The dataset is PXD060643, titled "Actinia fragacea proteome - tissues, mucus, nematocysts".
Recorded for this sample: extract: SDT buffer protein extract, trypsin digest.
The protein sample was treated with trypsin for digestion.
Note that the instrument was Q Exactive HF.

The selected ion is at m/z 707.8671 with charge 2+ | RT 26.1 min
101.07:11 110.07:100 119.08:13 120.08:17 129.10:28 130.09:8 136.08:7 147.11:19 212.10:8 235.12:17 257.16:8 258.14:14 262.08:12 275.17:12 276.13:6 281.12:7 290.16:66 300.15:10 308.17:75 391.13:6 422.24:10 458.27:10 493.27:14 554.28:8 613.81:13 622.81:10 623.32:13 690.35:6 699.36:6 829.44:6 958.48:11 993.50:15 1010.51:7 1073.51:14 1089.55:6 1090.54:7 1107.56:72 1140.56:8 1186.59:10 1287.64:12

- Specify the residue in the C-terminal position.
  Lysine, written K.

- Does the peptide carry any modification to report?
  No, none.

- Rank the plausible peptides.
    GIHPTTVSEAFQK (99%)

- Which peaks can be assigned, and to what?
  147.11 y1, 275.17 y2, 422.24 y3, 493.27 y4, 1010.51 y9, 1107.56 y10, 554.28 y10++, 622.81 y11++, 308.17 b3, 993.50 b10, 1140.56 b11, 129.10 y1-H2O, 130.09 y1-NH3, 257.16 y2-H2O, 258.14 y2-NH3, 1089.55 y10-H2O, 1090.54 y10-NH3, 613.81 y11-H2O++, 290.16 b3-H2O, 235.12 internal-HP, 276.13 internal-FQ, 300.15 internal-PTT, 101.07 imm. Q, 110.07 imm. H, 120.08 imm. F, 623.32 y11++ 13C

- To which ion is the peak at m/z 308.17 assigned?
  The peak at m/z 308.17 comes from b3, that is, the first 3 residues (GIH), charge 1+.

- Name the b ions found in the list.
  b3, b10 and b11.